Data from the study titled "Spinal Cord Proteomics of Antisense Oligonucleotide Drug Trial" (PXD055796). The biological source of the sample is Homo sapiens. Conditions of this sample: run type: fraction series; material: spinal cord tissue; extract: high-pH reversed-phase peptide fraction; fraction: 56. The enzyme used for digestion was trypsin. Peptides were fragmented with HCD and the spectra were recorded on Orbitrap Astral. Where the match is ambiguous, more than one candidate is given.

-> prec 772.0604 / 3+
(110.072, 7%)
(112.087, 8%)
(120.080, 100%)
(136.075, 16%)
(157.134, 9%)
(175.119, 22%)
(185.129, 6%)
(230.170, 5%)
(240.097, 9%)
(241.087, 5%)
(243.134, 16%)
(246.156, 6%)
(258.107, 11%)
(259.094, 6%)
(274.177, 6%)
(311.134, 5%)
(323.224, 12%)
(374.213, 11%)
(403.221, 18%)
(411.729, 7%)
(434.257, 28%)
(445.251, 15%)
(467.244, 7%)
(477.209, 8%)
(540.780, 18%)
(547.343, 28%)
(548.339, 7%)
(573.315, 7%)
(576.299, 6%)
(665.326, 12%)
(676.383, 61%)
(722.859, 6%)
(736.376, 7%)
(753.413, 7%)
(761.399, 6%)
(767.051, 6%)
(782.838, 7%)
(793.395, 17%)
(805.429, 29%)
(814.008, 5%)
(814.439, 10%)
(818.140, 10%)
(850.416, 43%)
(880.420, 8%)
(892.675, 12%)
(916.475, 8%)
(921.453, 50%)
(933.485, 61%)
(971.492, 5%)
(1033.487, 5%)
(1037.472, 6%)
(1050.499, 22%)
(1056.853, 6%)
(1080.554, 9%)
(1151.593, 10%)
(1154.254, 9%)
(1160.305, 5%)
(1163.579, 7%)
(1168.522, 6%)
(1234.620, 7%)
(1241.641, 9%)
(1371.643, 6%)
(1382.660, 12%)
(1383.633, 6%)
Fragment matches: 175.119 y1 | 246.156 y2 | 374.213 y4 | 445.251 y5 | 573.315 y6 | 736.376 y7 | 793.395 y8 | 850.416 y9 | 921.453 y10 | 1050.499 y11 | 1163.579 y12 | 1234.620 y13 | 434.257 b1 | 547.343 b2 | 676.383 b3 | 805.429 b4 | 933.485 b5 | 1080.554 b6 | 1151.593 b7 | 157.134 int AL-CO | 185.129 int AL | 240.097 int EQ-H2O | 243.134 int LE | 258.107 int EQ | 259.094 int EE | 112.087 imm. R-NH3 | 120.080 imm. F | 136.075 imm. Y
Putative IDs:
1. [+304.2071]-ELEEQFALEAGGYQAGAAR: 0.99
Theoretical neutral mass: 2313.1562 Da
Cleavages seen: 17 of 18
Organism: Homo sapiens
Observed mass: 2313.159 Da
Order taken from the database: G16-A17